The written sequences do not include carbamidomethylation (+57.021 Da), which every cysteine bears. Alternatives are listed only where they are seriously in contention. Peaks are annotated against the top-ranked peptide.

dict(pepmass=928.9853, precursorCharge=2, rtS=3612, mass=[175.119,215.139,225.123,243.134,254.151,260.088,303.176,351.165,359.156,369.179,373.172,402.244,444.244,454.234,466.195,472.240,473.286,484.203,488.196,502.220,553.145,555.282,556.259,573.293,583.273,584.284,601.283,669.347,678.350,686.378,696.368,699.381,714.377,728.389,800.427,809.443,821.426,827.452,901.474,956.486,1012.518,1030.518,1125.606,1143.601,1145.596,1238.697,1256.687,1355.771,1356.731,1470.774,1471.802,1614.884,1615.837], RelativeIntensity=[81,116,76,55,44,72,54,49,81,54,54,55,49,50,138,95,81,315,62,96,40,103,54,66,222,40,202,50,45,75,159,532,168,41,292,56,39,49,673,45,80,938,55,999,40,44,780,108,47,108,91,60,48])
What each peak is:
y10: 1143.60
y9: 1030.52
y11: 1256.69
y8: 901.47
y6: 699.38
b5-H2O: 484.20
y7: 800.43
b6-H2O: 583.27
b6: 601.28
a2: 215.14
y13: 1470.77
y12: 1355.77
b5: 502.22
y4: 473.29
y1: 175.12
int(GSDV): 359.16
y9-H2O: 1012.52
b2-H2O: 225.12
int(GSD): 260.09
a6: 573.29
b8-H2O: 809.44
y3: 402.24
b2: 243.13
y2: 303.18
int(LGSD): 373.17
b4-H2O: 369.18
b8: 827.45
b9: 956.49
Suggested sequence: ELGSDVLLETTPEAVQR
Reliability: firm, 99%
Formula: C79H133N21O30; Calculated monoisotopic mass: 1855.9527 Da; Error: +1.8 ppm; Observed mass: 1855.956 Da

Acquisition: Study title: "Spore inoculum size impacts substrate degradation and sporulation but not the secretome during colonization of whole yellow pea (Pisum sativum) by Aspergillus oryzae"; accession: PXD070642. The study covers Lathyrus oleraceus and Aspergillus oryzae RIB40. Sample conditions: material: aqueous extract of colonized pea; time: 7 days; medium: whole yellow pea (solid-state fermentation). Proteins were proteolysed with trypsin. MS instrument: Orbitrap Exploris 480.